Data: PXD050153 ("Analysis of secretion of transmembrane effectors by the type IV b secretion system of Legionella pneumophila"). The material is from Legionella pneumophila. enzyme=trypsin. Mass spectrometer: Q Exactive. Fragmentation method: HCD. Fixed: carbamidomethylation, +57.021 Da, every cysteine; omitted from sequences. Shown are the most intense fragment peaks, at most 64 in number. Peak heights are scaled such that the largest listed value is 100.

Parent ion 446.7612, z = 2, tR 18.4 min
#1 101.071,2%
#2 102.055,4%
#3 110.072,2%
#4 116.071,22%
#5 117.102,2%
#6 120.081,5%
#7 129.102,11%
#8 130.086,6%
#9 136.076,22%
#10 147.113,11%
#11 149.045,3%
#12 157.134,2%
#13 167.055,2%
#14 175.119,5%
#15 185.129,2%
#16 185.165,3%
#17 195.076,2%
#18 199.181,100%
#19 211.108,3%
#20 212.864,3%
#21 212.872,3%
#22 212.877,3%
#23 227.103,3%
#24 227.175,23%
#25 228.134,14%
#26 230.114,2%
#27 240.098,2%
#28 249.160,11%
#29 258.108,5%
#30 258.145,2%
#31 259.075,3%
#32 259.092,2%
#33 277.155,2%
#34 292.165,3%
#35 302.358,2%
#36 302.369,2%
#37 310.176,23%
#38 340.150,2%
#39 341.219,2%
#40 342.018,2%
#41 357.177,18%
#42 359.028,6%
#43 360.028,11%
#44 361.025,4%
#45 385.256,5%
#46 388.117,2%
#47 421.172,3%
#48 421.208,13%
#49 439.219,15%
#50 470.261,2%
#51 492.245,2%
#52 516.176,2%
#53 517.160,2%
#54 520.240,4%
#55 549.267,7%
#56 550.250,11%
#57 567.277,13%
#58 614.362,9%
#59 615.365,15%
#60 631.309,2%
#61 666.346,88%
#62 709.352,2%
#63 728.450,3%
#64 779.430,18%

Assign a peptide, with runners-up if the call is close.
LIVQEYK
Certainty: 0.99
Alternatives: none

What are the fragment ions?
101.071 (immonium Q), 102.055 (immonium E), 129.102 (y1-H2O), 130.086 (y1-NH3), 136.076 (immonium Y), 147.113 (y1), 199.181 (a2), 227.175 (b2), 228.134 (internal-VQ), 230.114 (internal-QE-CO), 240.098 (internal-QE-H2O), 258.108 (internal-QE), 292.165 (y2-H2O), 310.176 (y2), 341.219 (internal-IVQ), 357.177 (internal-VQE), 421.172 (internal-QEY), 421.208 (y3-H2O), 439.219 (y3), 470.261 (internal-IVQE), 520.240 (internal-VQEY), 549.267 (y4-H2O), 550.250 (y4-NH3), 567.277 (y4), 666.346 (y5), 779.430 (y6)

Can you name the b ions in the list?
b2.

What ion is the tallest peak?
The ion at m/z 199.181 is a2, corresponding to the first 2 residues (LI), charge 1+, minus CO.